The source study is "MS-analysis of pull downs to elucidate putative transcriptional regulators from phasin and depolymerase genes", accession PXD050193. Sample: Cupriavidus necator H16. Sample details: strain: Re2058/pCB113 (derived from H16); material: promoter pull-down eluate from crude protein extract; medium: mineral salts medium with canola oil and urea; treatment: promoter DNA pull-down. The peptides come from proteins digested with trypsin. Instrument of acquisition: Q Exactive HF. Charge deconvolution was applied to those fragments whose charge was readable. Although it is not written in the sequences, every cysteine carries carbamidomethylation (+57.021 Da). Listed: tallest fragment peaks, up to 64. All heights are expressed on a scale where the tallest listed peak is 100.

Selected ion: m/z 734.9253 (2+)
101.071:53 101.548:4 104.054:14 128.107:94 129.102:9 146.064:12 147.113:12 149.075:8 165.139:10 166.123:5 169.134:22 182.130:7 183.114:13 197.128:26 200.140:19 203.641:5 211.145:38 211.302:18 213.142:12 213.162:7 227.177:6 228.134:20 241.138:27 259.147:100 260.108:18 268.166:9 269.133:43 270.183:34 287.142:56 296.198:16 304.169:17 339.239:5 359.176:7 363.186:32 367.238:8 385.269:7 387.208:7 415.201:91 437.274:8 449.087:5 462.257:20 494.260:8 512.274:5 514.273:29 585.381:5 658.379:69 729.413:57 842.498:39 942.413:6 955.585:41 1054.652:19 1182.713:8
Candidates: {"[+42.0106]-LMQVLLAPVVSEK": "medium"}
Neutral mass: 1467.836 Da
Peak assignments: 147.11 (y1+); 363.19 (y3+); 462.26 (y4+); 658.38 (y6+); 729.41 (y7+); 842.50 (y8+); 955.59 (y9+); 1054.65 (y10+); 1182.71 (y11+); 287.14 (b2+); 415.20 (b3+); 514.27 (b4+); 129.10 (y1-H2O+); 269.13 (b2-H2O+); 128.11 (a1+); 259.15 (a2+); 387.21 (a3+); 169.13 (int PV-CO); 197.13 (int PV); 200.14 (int QV-CO); 213.16 (int VL); 227.18 (int LL); 228.13 (int QV); 260.11 (int MQ); 268.17 (int APV); 296.20 (int PVV); 359.18 (int MQV); 367.24 (int APVV); 512.27 (int PVVSE); 101.07 (imm Q); 104.05 (imm M)